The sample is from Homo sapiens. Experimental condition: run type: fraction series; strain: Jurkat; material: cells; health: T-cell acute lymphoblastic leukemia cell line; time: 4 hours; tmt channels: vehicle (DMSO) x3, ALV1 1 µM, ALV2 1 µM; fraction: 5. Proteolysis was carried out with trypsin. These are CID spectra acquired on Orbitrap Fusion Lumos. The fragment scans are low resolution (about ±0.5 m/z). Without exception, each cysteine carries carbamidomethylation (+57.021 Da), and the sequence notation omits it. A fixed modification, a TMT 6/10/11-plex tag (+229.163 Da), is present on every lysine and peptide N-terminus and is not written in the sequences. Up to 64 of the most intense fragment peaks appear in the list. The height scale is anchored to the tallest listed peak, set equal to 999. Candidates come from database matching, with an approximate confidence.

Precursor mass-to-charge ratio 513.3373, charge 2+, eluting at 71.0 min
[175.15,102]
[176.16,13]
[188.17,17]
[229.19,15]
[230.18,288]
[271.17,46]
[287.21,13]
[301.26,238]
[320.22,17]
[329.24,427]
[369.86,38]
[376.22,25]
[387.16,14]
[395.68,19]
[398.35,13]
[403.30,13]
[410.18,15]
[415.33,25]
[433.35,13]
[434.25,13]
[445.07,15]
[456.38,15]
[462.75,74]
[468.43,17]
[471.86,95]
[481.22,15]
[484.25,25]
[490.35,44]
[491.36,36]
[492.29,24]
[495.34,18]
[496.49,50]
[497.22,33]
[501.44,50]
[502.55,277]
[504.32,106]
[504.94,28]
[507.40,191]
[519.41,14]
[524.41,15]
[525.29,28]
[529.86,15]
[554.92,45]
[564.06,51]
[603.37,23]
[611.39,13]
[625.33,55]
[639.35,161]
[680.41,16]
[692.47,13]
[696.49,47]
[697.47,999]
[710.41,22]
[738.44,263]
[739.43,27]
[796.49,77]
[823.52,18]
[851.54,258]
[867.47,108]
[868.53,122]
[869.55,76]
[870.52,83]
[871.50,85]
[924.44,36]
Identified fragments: y1 +R = 175.15, y4 +NVL = 501.44, y6 +PV = 697.47, b1 +V = 329.24, b3 +PV = 525.29, b4 +N = 639.35, b5 +V = 738.44, b6 +L = 851.54, y2-NH3 = 271.17, y4-NH3 = 484.25, b3-H2O = 507.40, a1 = 301.26, precursor-H2O²⁺ = 504.32, b5 isotope = 739.43
Best hit: VPVNVLR - 0.98
Formula: C44[13C]4H85N12[15N]O11; Calculated mass: 1024.6596 Da; Precursor error: +0.4 ppm; Share of listed intensity explained: 57%; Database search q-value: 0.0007